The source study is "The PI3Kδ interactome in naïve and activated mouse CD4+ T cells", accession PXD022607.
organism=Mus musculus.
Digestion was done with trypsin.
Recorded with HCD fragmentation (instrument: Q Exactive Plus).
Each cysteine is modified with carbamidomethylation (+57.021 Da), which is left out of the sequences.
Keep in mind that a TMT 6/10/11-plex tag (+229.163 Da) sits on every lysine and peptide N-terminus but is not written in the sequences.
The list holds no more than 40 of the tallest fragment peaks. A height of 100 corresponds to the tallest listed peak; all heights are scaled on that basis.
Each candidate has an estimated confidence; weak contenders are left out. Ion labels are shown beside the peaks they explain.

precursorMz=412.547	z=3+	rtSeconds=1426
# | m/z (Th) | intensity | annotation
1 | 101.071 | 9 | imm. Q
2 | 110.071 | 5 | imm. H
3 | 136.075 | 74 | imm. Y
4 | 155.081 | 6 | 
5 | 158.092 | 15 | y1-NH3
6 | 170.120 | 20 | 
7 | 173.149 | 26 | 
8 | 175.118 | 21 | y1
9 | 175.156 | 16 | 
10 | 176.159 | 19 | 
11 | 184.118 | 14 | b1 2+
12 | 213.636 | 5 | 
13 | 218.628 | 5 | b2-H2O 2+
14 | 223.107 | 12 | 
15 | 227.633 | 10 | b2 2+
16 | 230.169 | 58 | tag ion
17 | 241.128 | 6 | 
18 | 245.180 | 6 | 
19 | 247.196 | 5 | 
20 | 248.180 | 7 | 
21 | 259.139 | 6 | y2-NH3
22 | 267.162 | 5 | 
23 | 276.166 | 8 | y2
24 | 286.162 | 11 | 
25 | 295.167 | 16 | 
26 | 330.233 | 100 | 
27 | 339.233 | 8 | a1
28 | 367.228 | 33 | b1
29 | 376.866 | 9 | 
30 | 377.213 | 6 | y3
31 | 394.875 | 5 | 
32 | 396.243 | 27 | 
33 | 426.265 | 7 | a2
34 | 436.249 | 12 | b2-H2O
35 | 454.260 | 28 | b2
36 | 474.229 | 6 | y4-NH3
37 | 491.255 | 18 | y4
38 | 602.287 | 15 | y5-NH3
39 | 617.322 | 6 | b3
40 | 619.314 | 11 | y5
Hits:
  HSYQNTTR (0.99)
Elemental formula: C49[13C]4H83N16[15N]O17 | Bonds covered: 7 of 7 | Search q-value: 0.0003 | Protein: Zinc finger and BTB domain-containing protein 1 (Zbtb1, Q91VL9) | Position in protein: 242-249 | Protein's organism: Mus musculus | Residues the ladder does not order: none